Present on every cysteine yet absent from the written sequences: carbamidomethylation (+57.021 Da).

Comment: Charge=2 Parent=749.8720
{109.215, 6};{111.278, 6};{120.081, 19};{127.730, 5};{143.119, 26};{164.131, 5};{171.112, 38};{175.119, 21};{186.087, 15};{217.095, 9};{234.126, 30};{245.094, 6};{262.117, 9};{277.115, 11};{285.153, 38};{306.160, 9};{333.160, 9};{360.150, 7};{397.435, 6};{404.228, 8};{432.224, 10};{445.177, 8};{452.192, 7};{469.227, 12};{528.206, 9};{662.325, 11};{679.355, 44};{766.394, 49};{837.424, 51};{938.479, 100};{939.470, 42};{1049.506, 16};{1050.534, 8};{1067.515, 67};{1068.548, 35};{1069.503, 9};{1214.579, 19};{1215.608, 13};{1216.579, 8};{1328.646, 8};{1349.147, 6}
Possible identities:
- VANFETASPLYMR - 0.99
Mods: none
Error: +0.6 ppm
Share of listed intensity explained: 74%
Backbone bonds with an ion: 10 of 12
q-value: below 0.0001
Protein: Probable manganese-dependent inorganic pyrophosphatase (ppaC, Q04JL5)
Location: 102-114
Measured neutral mass: 1497.729 Da
Stretches of unproven order: V1-A2, P9-L10
Assignments:
120.081 imm F
143.119 a2
171.112 b2
175.119 y1
186.087 int. AN
234.126 int. NF-CO
262.117 int. NF
285.153 b3
306.160 y2
404.228 a4
432.224 b4
452.192 y3-NH3
469.227 y3
662.325 b6
679.355 y5
766.394 y6
837.424 y7
938.479 y8
1049.506 y9-H2O
1067.515 y9
1214.579 y10
1328.646 y11

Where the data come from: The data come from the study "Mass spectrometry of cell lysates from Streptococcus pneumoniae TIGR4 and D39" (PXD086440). Species listed for the study: Streptococcus pneumoniae TIGR4 and Streptococcus pneumoniae D39. Cell lysates of Streptococcus pneumoniae strains TIGR4, a TIGR4 prp deletion mutant and D39 were fractionated by size-exclusion chromatography to identify an unknown protease. Protein bands from SDS-PAGE of the collected fractions were excised and identified by LC-MS/MS. Digestion: trypsin. Which instrument? Q Exactive HF.